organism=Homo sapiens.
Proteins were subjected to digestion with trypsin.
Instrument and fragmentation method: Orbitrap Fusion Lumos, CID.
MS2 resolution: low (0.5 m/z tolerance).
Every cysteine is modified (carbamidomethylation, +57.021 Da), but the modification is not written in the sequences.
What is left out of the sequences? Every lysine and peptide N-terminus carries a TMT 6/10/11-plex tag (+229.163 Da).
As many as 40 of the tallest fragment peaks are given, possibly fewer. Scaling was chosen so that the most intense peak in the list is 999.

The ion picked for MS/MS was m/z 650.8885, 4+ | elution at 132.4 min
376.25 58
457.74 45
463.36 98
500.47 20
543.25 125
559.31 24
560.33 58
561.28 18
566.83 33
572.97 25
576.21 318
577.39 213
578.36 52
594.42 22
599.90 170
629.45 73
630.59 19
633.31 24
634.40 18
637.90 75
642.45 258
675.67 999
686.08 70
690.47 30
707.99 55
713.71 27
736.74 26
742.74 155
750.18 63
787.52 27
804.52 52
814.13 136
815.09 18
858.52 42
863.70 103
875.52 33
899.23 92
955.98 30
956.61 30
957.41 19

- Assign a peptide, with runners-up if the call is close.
  DKNSLGAILQQVANLNSK (near certain)

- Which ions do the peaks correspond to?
  376.25: y1, 463.36: y2, 577.39: y3, 690.47: y4, 804.52: y5, 875.52: y6, 572.97: b7²⁺, 629.45: b8²⁺, 686.08: b9²⁺, 750.18: b10²⁺, 814.13: b11²⁺, 863.70: b12²⁺, 899.23: b13²⁺, 559.31: y3-H2O, 560.33: y3-NH3, 787.52: y5-NH3, 858.52: y6-NH3, 561.28: y3-NH3 iso1, 578.36: y3 iso1